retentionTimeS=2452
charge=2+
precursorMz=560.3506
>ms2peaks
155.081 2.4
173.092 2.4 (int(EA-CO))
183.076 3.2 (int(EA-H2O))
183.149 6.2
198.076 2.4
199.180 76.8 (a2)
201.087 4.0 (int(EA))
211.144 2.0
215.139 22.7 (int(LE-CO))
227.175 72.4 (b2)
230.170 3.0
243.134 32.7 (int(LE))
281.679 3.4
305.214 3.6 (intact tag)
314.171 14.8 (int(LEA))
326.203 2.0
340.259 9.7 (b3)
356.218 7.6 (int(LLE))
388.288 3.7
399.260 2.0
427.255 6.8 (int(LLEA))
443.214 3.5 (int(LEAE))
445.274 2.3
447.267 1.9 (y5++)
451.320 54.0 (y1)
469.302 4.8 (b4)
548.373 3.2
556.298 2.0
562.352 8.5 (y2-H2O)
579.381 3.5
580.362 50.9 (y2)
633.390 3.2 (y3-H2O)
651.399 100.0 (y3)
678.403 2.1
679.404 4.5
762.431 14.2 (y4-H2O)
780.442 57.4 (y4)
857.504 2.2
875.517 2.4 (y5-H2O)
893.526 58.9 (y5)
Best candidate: LLLEAEK(tmtpro)
Conf.: 0.90
Competing matches: IILEAEK(tmtpro) (confidence 0.05)
PTMs: a TMTpro tag on K7 | Molecular formula: C45[13C]7H91N9[15N]2O15 | Calculated monoisotopic mass: 1118.6872 Da | Error: -0.5 ppm | Matched intensity: 93% | Residues the ladder does not order: none

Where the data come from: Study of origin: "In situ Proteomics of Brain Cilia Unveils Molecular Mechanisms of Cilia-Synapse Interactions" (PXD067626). Sample source (organism): Mus musculus. The sample: extract: streptavidin-enriched biotinylated proteins; fraction: fraction 2. For digestion, trypsin was used. Fragmentation type: HCD.